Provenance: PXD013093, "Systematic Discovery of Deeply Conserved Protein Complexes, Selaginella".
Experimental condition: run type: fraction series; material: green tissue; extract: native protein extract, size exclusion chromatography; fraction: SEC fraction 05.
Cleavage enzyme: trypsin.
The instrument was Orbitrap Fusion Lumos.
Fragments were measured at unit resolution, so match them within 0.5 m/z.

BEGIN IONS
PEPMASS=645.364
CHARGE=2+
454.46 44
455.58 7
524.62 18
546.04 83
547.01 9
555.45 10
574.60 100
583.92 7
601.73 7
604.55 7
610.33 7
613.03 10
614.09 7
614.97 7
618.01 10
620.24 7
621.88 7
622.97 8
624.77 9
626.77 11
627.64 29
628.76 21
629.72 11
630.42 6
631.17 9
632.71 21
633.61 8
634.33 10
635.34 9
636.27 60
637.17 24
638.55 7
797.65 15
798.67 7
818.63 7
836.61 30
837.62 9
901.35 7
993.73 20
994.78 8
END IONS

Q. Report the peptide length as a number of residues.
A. It has 13 residues.

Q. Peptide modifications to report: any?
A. Nope.

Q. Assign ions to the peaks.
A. y4 = 454.46, y5 +T = 555.45, y7 +NQ = 797.65, y9 +PV = 993.73, y10(2+) +P = 546.04, y11(2+) +G = 574.60, b9 = 836.61, b9-H2O = 818.63, precursor-H2O(2+) = 636.27, y4 M+1 = 455.58, y7 M+1 = 798.67, b9 M+1 = 837.62, y9 M+1 = 994.78

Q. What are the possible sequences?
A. AAGPPVNQTPPLK - very high